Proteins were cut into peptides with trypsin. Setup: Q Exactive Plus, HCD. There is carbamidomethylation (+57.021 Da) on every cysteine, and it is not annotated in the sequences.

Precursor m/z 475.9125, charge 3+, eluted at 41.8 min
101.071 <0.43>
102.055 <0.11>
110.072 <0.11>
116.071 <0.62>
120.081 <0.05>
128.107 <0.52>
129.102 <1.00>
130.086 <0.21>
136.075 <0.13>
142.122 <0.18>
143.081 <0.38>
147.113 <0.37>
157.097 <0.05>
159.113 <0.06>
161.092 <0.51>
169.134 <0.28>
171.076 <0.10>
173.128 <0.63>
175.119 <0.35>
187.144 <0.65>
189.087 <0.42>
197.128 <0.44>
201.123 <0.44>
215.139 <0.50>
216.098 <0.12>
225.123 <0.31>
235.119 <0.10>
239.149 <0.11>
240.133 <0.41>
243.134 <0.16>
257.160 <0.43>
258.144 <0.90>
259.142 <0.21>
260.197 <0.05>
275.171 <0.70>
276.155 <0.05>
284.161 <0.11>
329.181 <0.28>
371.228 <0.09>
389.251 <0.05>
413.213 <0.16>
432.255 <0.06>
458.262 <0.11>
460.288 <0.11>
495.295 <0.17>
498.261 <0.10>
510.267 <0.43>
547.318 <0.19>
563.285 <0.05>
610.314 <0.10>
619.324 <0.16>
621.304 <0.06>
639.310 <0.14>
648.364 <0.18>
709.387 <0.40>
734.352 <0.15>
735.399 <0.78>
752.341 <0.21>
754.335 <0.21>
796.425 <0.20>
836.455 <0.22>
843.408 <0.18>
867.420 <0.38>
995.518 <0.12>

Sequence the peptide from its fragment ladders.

At charge 3+, a precursor m/z of 475.9125 gives a neutral mass of 1424.716 Da.

We read the y series from the C-terminus, starting from water plus a proton (19.018):
y1 147.113: +128.095 = K
y2 276.155: +129.042 = E
y3 413.213: +137.058 = H
y4 510.267: +97.054 = P
y5 639.310: +129.043 = E
y6 754.335: +115.025 = D
y7 867.420: +113.085 = L/I
y8 995.518: +128.098 = K
Between the last y ion and the whole peptide (MH+): 430.20 = a stretch of undetermined residues

What the steps support is [430.20 Da]KLDEPHEK; they leave the rest open. L = Leu or Ile.

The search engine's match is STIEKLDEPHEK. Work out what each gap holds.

STIE accounts for the 430.20 gap (calc. 430.206).
Total: 1424.715 Da calculated, 1424.716 Da from the precursor.

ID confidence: very high
Explained peaks: 129.102 (y1-18), 258.144 (y2-18), 161.092 (a2), 510.267 (y4), 189.087 (b2), 867.420 (y7), 147.113 (y1), 754.335 (y6), 130.086 (y1-17), 413.213 (y3), 619.324 (y10(2+)), 639.310 (y5), 995.518 (y8), 110.072 (imm H), 102.055 (imm E), 284.161 (b3-18), 610.314 (y10-18(2+)), 498.261 (y8(2+)), 171.076 (b2-18), 371.228 (internal-IEK), 621.304 (y5-18), 276.155 (y2)
Likely co-fragmented peptide: LTSTSAITR, 2+, precursor 475.27. Ions: 175.119 (y1), 215.139 (b2), 389.251 (y3), 460.288 (y4), 547.318 (y5), 648.364 (y6), 735.399 (y7)